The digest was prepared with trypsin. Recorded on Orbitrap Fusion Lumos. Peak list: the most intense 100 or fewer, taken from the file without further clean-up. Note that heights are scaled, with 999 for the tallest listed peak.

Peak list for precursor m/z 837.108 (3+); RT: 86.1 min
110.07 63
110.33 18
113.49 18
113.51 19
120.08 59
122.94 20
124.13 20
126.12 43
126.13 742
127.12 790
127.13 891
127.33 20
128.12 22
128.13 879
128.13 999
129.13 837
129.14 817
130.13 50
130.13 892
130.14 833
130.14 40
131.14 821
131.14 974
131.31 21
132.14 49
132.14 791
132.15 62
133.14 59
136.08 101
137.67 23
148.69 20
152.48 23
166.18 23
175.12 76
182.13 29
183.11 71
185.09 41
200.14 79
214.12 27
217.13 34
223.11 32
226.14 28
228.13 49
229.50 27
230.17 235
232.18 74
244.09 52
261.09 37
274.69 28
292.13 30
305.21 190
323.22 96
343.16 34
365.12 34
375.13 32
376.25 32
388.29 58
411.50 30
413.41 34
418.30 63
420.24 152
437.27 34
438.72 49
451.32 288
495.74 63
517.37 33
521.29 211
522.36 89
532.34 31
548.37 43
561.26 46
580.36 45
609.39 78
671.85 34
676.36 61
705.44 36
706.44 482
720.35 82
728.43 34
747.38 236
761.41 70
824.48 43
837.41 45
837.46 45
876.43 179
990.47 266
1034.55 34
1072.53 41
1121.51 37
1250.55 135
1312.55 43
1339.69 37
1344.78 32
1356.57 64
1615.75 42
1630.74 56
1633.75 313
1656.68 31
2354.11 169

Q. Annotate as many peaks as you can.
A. reporter at 128.13, reporter at 131.14, reporter at 130.13, reporter at 127.13, reporter at 128.13, reporter at 129.13, reporter at 130.14, reporter at 131.14, reporter at 129.14, reporter at 132.14, reporter at 127.12, reporter at 126.13, y4 at 706.44, y1 at 451.32, b6 at 990.47, b4 at 747.38, b2 at 521.29, tag ion at 305.21, b5 at 876.43, b1 at 420.24, b8 at 1250.55, y2 at 522.36, y3 at 609.39, reporter at 132.15, reporter at 133.14, reporter at 130.13, reporter at 132.14, reporter at 126.12, reporter at 130.14, b7 at 1121.51, internal-EVN at 343.16, internal-ENM at 375.13, reporter at 128.12

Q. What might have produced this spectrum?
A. [TMTpro]-DTPEENMEVNIQVPSAK[TMTpro] 0.99

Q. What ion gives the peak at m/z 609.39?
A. m/z 609.39 corresponds to y3, i.e. the last 3 residues (SAK), charge 1+.

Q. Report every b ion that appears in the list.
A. b1, b2, b4, b5, b6, b7 and b8.